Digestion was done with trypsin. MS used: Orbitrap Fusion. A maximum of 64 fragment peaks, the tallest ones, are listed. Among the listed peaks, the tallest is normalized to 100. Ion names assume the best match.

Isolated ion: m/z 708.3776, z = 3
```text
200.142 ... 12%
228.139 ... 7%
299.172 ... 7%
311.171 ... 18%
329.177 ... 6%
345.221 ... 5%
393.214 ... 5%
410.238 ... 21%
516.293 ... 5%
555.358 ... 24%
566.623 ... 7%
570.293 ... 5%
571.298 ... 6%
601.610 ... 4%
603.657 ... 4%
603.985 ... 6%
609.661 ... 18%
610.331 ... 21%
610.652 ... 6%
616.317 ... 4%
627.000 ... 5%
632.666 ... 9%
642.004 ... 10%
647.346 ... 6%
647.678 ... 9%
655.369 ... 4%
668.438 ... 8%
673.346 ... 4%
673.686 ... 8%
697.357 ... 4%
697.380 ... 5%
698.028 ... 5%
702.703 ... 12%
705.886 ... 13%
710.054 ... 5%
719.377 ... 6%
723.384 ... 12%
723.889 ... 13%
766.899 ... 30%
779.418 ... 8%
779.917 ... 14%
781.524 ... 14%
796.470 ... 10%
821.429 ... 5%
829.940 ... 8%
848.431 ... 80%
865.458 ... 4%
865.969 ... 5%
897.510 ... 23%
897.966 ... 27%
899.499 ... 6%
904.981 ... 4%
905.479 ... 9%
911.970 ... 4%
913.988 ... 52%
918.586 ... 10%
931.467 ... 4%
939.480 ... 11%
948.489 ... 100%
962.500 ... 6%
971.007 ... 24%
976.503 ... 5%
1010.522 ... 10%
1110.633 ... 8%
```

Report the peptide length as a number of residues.
Length: 18 residues.

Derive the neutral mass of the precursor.
Neutral mass: 2122.111 Da; formula: (m/z − 1.00728) × 3.

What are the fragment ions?
* 345.22 = y3
* 555.36 = y5
* 668.44 = y6
* 781.52 = y7
* 918.59 = y8
* 723.38 = y12^2
* 766.90 = y13^2
* 848.43 = y14^2
* 897.97 = y15^2
* 948.49 = y16^2
* 632.67 = y16^3
* 329.18 = b3
* 939.48 = y16-H2O^2
* 311.17 = b3-H2O
* 410.24 = b4-H2O
* 723.89 = y12^2 isotope

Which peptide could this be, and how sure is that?
NITVYSTC[Carbamidomethyl]EHHLLPIIGR (prob. 0.90)